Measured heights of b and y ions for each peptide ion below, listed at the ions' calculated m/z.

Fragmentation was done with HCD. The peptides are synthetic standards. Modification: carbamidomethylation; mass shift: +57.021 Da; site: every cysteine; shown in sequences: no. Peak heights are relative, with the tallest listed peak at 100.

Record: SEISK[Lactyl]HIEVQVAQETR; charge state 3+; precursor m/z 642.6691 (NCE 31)
{175.119, 71} y1
{217.082, 100} b2
{276.167, 43} y2
{309.161, 1} b5++
{352.190, 3} y6++
{405.209, 34} y3
{465.754, 7} y8++
{498.753, 3} b8++
{533.268, 64} y4
{548.288, 25} b9++
{604.305, 93} y5
{612.317, 5} b10++
{617.314, 3} b5
{655.347, 37} y11++
{661.851, 8} b11++
{703.373, 41} y6
{754.373, 25} b6
{755.405, 4} y12++
{798.921, 10} y13++
{831.432, 86} y7
{855.463, 39} y14++
{930.500, 27} y8
{996.500, 43} b8
{1059.543, 39} y9
{1095.568, 26} b9
{1172.627, 16} y10
{1322.695, 1} b11

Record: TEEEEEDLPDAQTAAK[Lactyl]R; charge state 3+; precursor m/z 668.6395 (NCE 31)
{175.119, 30} y1
{231.098, 40} b2
{259.158, 3} y4++
{309.682, 2} y5++
{360.140, 30} b3
{375.235, 10} y2
{446.272, 39} y3
{489.183, 7} b4
{515.270, 59} y9++
{517.309, 38} y4
{571.812, 3} y10++
{618.225, 4} b5
{618.357, 100} y5
{746.416, 45} y6
{747.268, 3} b6
{817.453, 39} y7
{862.295, 13} b7
{932.480, 11} y8
{975.379, 22} b8
{1029.532, 43} y9
{1072.432, 2} b9
{1257.643, 1} y11
{1258.496, 1} b11
{1386.554, 2} b12

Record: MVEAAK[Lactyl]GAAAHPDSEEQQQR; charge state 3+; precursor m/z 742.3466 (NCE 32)
{175.119, 5} y1
{231.116, 73} b2
{303.178, 3} y2
{360.159, 29} b3
{409.194, 6} y6++
{431.196, 17} b4
{451.226, 1} b9++
{502.233, 6} b5
{555.274, 1} b11++
{558.749, 13} y9++
{559.295, 4} y4
{627.279, 16} y10++
{661.314, 1} b13++
{662.797, 5} y11++
{688.337, 4} y5
{698.316, 11} y12++
{733.835, 13} y13++
{762.345, 76} y14++
{817.380, 4} y6
{830.408, 1} b8
{862.403, 53} y15++
{897.922, 40} y16++
{904.412, 18} y7
{933.440, 52} y17++
{997.962, 58} y18++
{1019.439, 6} y8
{1047.496, 3} y19++
{1116.492, 100} y9
{1253.551, 21} y10
{1324.588, 8} y11
{1395.625, 4} y12
{1466.662, 2} y13
{1523.683, 1} y14
{1723.799, 1} y15

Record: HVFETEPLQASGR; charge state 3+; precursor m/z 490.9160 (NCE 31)
{175.119, 35} y1
{192.605, 1} b3++
{195.608, 1} y4++
{232.140, 8} y2
{237.135, 45} b2
{259.638, 4} y5++
{316.180, 1} y6++
{319.172, 19} y3
{364.706, 22} y7++
{372.172, 2} b6++
{384.203, 14} b3
{390.210, 59} y4
{420.698, 2} b7++
{477.240, 3} b8++
{479.751, 2} y9++
{513.246, 15} b4
{518.268, 100} y5
{576.788, 1} b10++
{614.293, 11} b5
{631.352, 27} y6
{728.405, 57} y7
{743.336, 62} b6
{840.389, 2} b7
{953.473, 2} b8
{958.495, 1} y9

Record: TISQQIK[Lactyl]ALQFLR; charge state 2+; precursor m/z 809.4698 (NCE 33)
{175.119, 30} y1
{215.139, 30} b2
{288.203, 10} y2
{302.171, 5} b3
{430.230, 4} b4
{435.271, 23} y3
{558.288, 10} b5
{563.330, 28} y4
{676.414, 31} y5
{747.451, 67} y6
{947.567, 100} y7
{1060.651, 73} y8
{1188.710, 60} y9
{1316.769, 13} y10
{1403.801, 54} y11

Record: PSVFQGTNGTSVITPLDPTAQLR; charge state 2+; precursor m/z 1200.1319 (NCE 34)
{175.119, 9} y1
{185.092, 7} b2
{284.160, 11} b3
{288.203, 2} y2
{416.262, 1} y3
{431.229, 4} b4
{487.299, 2} y4
{559.287, 4} b5
{685.399, 100} y6
{717.357, 1} b7
{800.426, 4} y7
{831.400, 2} b8
{888.421, 1} b9
{989.469, 2} b10
{1010.563, 26} y9
{1076.501, 1} b11
{1111.611, 18} y10
{1224.695, 13} y11
{1323.763, 4} y12
{1410.795, 8} y13
{1511.843, 2} y14
{1568.864, 6} y15
{1682.907, 3} y16
{1783.955, 1} y17
{1840.976, 5} y18

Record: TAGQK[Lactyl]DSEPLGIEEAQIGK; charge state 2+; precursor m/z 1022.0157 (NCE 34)
{147.113, 13} y1
{173.092, 31} b2
{204.134, 33} y2
{230.114, 8} b3
{317.218, 26} y3
{358.172, 20} b4
{445.277, 18} y4
{516.314, 24} y5
{558.288, 16} b5
{645.357, 22} y6
{673.315, 9} b6
{760.347, 4} b7
{774.399, 30} y7
{887.483, 5} y8
{889.390, 4} b8
{944.505, 33} y9
{1057.589, 7} y10
{1154.642, 100} y11
{1283.684, 9} y12
{1370.716, 21} y13
{1485.743, 22} y14
{1685.859, 8} y15

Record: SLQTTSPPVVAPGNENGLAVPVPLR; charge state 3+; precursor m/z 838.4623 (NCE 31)
{175.119, 23} y1
{193.132, 1} y3++
{201.123, 11} b2
{288.203, 2} y2
{291.192, 5} y5++
{329.182, 11} b3
{340.726, 1} y6++
{385.256, 27} y3
{430.230, 6} b4
{484.324, 2} y4
{531.277, 5} b5
{581.377, 100} y5
{618.309, 8} b6
{680.445, 34} y6
{715.362, 2} b7
{716.899, 28} y14++
{751.482, 50} y7
{752.418, 13} y15++
{801.952, 1} y16++
{812.415, 7} b8
{864.567, 5} y8
{900.012, 1} y18++
{911.483, 5} b9
{921.588, 13} y9
{948.539, 25} y19++
{992.055, 1} y20++
{1010.552, 7} b10
{1035.631, 15} y10
{1081.589, 3} b11
{1164.674, 3} y11
{1278.716, 1} y12
{1335.738, 2} y13
{1349.706, 1} b14
{1432.791, 23} y14
{1478.749, 1} b15
{1503.828, 3} y15
{1602.896, 3} y16
{1701.965, 1} y17

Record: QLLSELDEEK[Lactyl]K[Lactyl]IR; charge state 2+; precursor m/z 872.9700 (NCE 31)
{175.119, 66} y1
{242.150, 86} b2
{288.203, 21} y2
{355.234, 65} b3
{442.266, 13} b4
{488.319, 43} y3
{531.277, 1} y7++
{571.309, 21} b5
{587.819, 6} y8++
{629.314, 3} b10++
{688.435, 34} y4
{752.399, 3} y11++
{817.478, 38} y5
{928.462, 1} b8
{946.520, 44} y6
{1057.505, 1} b9
{1061.547, 94} y7
{1174.631, 82} y8
{1257.621, 2} b10
{1303.674, 30} y9
{1390.706, 100} y10
{1503.790, 60} y11
{1570.821, 1} b12